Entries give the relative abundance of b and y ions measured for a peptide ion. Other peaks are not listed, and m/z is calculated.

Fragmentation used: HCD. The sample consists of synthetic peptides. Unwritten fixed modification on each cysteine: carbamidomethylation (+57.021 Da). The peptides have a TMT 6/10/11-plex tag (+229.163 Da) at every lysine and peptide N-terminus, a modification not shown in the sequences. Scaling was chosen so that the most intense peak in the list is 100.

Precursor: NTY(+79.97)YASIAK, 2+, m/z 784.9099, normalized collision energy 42
344.21 78 <b1> | 376.28 86 <y1>
445.26 53 <b2> | 447.31 100 <y2>
560.40 24 <y3> | 647.43 42 <y4>
688.29 31 <b3> | 718.47 31 <y5>
851.35 29 <b4> | 881.53 18 <y6>
922.39 29 <b5> | 1009.42 12 <b6>
1225.61 6 <y8>

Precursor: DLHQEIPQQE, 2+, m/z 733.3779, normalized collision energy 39
148.06 12 <y1> | 276.12 26 <y2>
345.20 56 <b1> | 404.18 2 <y3>
426.72 100 <b5(2+)> | 458.28 56 <b2>
483.27 9 <b6(2+)> | 501.23 23 <y4>
531.79 2 <b7(2+)> | 595.34 71 <b3>
723.40 42 <b4> | 852.44 69 <b5>
965.53 11 <b6>

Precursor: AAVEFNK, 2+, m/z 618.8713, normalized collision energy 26
301.21 80 <b1> | 372.24 59 <b2>
376.28 100 <y1> | 471.31 80 <b3>
490.32 40 <y2> | 600.36 85 <b4>
637.39 86 <y3> | 747.42 26 <b5>
766.43 67 <y4> | 861.47 32 <b6>
865.50 60 <y5> | 936.54 83 <y6>

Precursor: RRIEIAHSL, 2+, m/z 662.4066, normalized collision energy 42
110.07 100 <Imm-H> | 132.10 3 <y1>
219.13 7 <y2> | 356.19 17 <y3>
386.27 7 <b1> | 392.75 36 <b4(2+)>
427.23 6 <y4> | 449.30 9 <b5(2+)>
484.81 16 <b6(2+)> | 540.31 4 <y5>
542.37 4 <b2> | 553.34 30 <b7(2+)>
596.86 12 <b8(2+)> | 784.50 7 <b4>
897.58 5 <b5> | 938.54 5 <y8>
968.62 12 <b6>

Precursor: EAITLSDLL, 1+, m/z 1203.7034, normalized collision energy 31
359.21 15 <b1> | 430.25 38 <b2>
543.33 49 <b3> | 644.38 49 <b4>
757.47 30 <b5> | 844.50 20 <b6>
959.52 100 <b7> | 1072.61 35 <b8>

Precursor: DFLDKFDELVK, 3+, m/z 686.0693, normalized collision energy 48
345.20 100 <b1> | 376.28 62 <y1>
475.34 27 <y2> | 492.27 40 <b2>
539.32 3 <b5(2+)> | 588.43 12 <y3>
605.35 18 <b3> | 612.86 2 <b6(2+)>
668.92 5 <y7(2+)> | 670.37 34 <b7(2+)>
717.47 13 <y4> | 720.38 57 <b4>
734.89 10 <b8(2+)> | 791.43 3 <b9(2+)>
832.50 6 <y5> | 856.51 2 <y10(2+)>
979.57 4 <y6> | 1339.73 3 <b7>

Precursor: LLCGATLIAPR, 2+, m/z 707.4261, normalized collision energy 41
175.12 38 <y1> | 272.17 51 <y2>
343.21 31 <y3> | 343.25 100 <b1>
456.29 9 <y4> | 456.34 36 <b2>
569.38 11 <y5> | 616.37 18 <b3>
673.39 31 <b4> | 741.46 7 <y7>
744.43 48 <b5> | 798.48 24 <y8>
845.48 83 <b6> | 1071.60 43 <y10>
1142.68 4 <b9>

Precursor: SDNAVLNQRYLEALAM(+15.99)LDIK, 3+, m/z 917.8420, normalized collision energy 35
317.20 10 <b1> | 376.28 48 <y1>
432.23 43 <b2> | 489.36 100 <y2>
546.27 12 <b3> | 604.39 22 <y3>
614.34 12 <b9(2+)> | 617.31 25 <b4>
695.87 5 <b10(2+)> | 716.38 35 <b5>
752.41 8 <b11(2+)> | 816.93 27 <b12(2+)>
829.46 22 <b6> | 852.45 22 <b13(2+)>
864.51 5 <y5> | 908.99 25 <b14(2+)>
935.54 5 <y6> | 943.50 12 <b7>
944.51 30 <b15(2+)> | 1018.03 2 <b16(2+)>
1071.56 10 <b8> | 1119.66 2 <y8>
1132.08 12 <b18(2+)> | 1160.65 5 <y18(2+)>
1188.63 2 <b19(2+)> | 1248.71 2 <y9>
1632.85 5 <b12> | 1816.98 2 <b14>

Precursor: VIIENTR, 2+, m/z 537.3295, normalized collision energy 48
175.12 72 <y1> | 276.17 16 <y2>
329.24 99 <b1> | 390.21 32 <y3>
442.32 100 <b2> | 519.25 8 <y4>
555.41 35 <b3> | 632.34 10 <y5>
684.45 20 <b4> | 745.42 14 <y6>
798.49 4 <b5>

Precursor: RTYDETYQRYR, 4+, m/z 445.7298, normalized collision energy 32
175.12 28 <y1> | 193.64 11 <b1(2+)>
247.65 6 <y3(2+)> | 311.67 6 <y4(2+)>
325.69 6 <b3(2+)> | 338.18 22 <y2>
383.21 100 <b4(2+)> | 393.21 17 <y5(2+)>
443.73 67 <y6(2+)> | 447.73 85 <b5(2+)>
481.58 26 <b9(3+)> | 498.25 61 <b6(2+)>
508.25 89 <y7(2+)> | 535.93 13 <b10(3+)>
565.76 96 <y8(2+)> | 579.79 20 <b7(2+)>
643.81 7 <b8(2+)> | 647.30 19 <y9(2+)>
697.82 13 <y10(2+)> | 765.41 6 <b4>
894.45 6 <b5>

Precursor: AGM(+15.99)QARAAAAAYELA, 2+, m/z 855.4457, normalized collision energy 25
203.14 5 <y2> | 301.21 5 <b1>
332.18 2 <y3> | 495.24 2 <y4>
501.77 1 <b8(2+)> | 505.26 1 <b3>
537.29 3 <b9(2+)> | 572.81 5 <b10(2+)>
608.33 12 <b11(2+)> | 689.86 17 <b12(2+)>
704.36 1 <b5> | 754.38 100 <b13(2+)>
810.92 99 <b14(2+)> | 860.46 1 <b6>
1002.54 1 <b8> | 1073.57 2 <b9>
1144.61 2 <b10> | 1215.65 2 <b11>
1378.71 2 <b12> | 1409.68 1 <y14>
1507.75 1 <b13>

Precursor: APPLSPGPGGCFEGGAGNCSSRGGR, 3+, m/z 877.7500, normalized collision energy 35
175.12 14 <y1> | 289.16 8 <y3>
301.21 75 <b1> | 310.17 4 <y6(2+)>
398.26 9 <b2> | 511.23 2 <y10(2+)>
539.74 2 <y11(2+)> | 568.25 27 <y12(2+)>
608.40 11 <b4> | 632.78 3 <y13(2+)>
695.43 28 <b5> | 814.84 3 <y16(2+)>
849.50 9 <b7> | 891.87 12 <y18(2+)>
920.38 9 <y19(2+)> | 968.91 55 <y20(2+)>
1012.43 23 <y21(2+)> | 1068.97 10 <y22(2+)>
1117.49 29 <y23(2+)> | 1135.50 5 <y12>
1166.02 100 <y24(2+)> | 1229.07 7 <b24(2+)>